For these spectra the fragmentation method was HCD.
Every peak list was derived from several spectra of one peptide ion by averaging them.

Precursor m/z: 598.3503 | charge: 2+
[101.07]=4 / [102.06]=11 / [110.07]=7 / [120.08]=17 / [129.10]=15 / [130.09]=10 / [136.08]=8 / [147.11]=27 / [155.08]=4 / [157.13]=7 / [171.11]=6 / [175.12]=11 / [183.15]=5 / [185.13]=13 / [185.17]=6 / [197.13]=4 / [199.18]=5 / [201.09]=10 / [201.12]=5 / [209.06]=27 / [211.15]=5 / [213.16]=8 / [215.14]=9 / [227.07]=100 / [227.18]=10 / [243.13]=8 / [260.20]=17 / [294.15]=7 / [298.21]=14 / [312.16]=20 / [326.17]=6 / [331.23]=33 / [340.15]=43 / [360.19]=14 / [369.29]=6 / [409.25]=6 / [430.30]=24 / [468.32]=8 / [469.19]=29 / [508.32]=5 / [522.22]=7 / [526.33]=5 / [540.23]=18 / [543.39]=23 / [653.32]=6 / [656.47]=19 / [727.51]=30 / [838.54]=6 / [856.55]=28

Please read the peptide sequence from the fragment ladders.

The neutral mass calculated from the precursor m/z 598.3503 and charge 2+ is 1194.686 Da.

Stepping through the y ions from the C-terminus, beginning from water plus a proton (19.018):
y1 147.11: +128.09 = K
y2 260.20: +113.09 = L/I
y3 331.23: +71.03 = A
y4 430.30: +99.07 = V
y5 543.39: +113.09 = L/I
y6 656.47: +113.08 = L/I
y7 727.51: +71.04 = A
y8 856.55: +129.04 = E
MH+ exceeds the last y ion by 339.14, corresponding to a gap, left open

b series read N-terminus first; origin at a proton (1.007):
b ion 227.07: +226.06 = a gap, left open
b ion 340.15: +113.08 = L/I
b ion 469.19: +129.04 = E
b ion 540.23: +71.04 = A
b ion 653.32: +113.09 = L/I

Result: [226.06 Da]LEALLVALK, incomplete where a mass is shown. Each L may be isoleucine.

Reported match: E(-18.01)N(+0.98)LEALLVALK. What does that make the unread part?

E(-18.01)N(+0.98) weighs 226.059, for the gap of 226.06.
Calculated mass 1194.686 Da; observed 1194.686 Da.

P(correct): 0.99
Peak labels: Imm-E = 102.06, y1-H2O = 129.10, y1-NH3 = 130.09, y1 = 147.11, int AL-CO = 157.13, int VA = 171.11, int AL = 185.13, int LV-CO = 185.17, int LL-CO = 199.18, int EA = 201.09, b2-H2O = 209.06, int LV = 213.16, int LE-CO = 215.14, b2 = 227.07, int LL = 227.18, int LE = 243.13, y2 = 260.20, int ALL = 298.21, a3 = 312.16, y3 = 331.23, b3 = 340.15, y4 = 430.30, b4 = 469.19, b5-H2O = 522.22, b5 = 540.23, y5 = 543.39, b6 = 653.32, y6 = 656.47, y7 = 727.51, y8-H2O = 838.54, y8 = 856.55